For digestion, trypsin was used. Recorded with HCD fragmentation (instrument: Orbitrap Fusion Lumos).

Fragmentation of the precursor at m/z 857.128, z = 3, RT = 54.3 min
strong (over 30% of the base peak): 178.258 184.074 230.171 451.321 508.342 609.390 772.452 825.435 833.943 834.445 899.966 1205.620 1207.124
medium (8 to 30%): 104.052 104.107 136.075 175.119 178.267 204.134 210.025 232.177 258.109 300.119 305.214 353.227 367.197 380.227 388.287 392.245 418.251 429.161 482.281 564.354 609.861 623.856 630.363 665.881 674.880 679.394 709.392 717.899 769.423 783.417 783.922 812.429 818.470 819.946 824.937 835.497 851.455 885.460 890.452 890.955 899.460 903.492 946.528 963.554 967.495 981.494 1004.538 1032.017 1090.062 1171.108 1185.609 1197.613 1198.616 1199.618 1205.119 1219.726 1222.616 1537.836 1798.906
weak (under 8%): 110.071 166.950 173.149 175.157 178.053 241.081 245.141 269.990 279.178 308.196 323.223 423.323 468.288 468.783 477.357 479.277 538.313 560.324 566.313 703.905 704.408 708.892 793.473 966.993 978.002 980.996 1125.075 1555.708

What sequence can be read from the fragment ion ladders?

The uncharged mass of the precursor at m/z 857.128 (3+) is 2568.362 Da.

With water plus a proton (19.018) as the starting point, the y ladder from the C-terminus reads:
y1 451.321: +432.303 = K(+304.21)
y2 508.342: +57.021 = G
y3 609.390: +101.048 = T
y4 772.452: +163.062 = Y
y5 903.492: +131.040 = M
y6 1004.538: +101.046 = T
y8 1222.616: +218.078 = perhaps A + M(+15.99), or M + S (order unknown)
Last y ion to whole peptide (MH+): 1346.75 = an unassigned stretch

b series, reading in from the N-terminus, initial value a proton (1.007):
b1 392.245: +391.238 = S with the terminal +304.21
b2 479.277: +87.032 = S
b3 566.313: +87.036 = S
b4 679.394: +113.081 = L/I
b5 835.497: +156.103 = R
b6 963.554: +128.057 = Q

Across the two ladders, b 963.554 to the complement of y 1222.616: 384.21 = an unassigned stretch

Together the steps give [TMTpro]-SSSLRQ(384.21 Da)(218.078 Da)TMYTGK[TMTpro], with each open stretch written as its mass. L stands for leucine or isoleucine, which have the same mass.

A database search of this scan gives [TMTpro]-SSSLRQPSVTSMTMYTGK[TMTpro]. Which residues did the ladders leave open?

PSVT accounts for the 384.21 gap (calc. 384.201).
SM accounts for the 218.078 gap (calc. 218.073).
Whole peptide: calculated 2568.354 Da, measured 2568.362.

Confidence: very high
Explained peaks:
y2 508.342
y3 609.390
b13^2 iso1 834.445
y4 772.452
y1 451.321
b13^2 833.943
b13-NH3^2 825.435
whole tag 305.214
b11^2 717.899
b6-NH3 946.528
y5 903.492
b12^2 iso1 783.922
b12^2 783.417
b5^2 418.251
y6 1004.538
b14-NH3^2 890.955
b13-H2O^2 824.937
y8 1222.616
b14^2 899.460
b5-NH3 818.470
b9^2 623.856
immonium Y 136.075
b6 963.554
b1 392.245
b4 679.394
b6^2 482.281
b5 835.497
b11-H2O^2 iso1 709.392
b14-H2O^2 890.452
prec-NH3^3 851.455
immonium M 104.052
b15^2 980.996
b11-H2O^2 708.892
b2 479.277
a3 538.313
b3 566.313